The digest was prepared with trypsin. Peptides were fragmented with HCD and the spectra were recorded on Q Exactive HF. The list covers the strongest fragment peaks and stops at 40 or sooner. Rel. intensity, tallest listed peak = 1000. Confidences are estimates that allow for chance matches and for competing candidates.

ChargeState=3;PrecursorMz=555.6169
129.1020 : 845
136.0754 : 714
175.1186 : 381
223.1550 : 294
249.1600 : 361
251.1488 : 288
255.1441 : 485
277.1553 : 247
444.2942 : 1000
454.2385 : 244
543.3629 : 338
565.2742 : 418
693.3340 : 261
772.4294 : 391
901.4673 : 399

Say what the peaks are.
y1 175.1186, a2 223.1550, b2 251.1488, y4 444.2942, y5 543.3629, b5 565.2742, b6 693.3340, y7 772.4294, y8 901.4673

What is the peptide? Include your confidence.
HIADQQAENDVAVVR
Reliability: high, 99%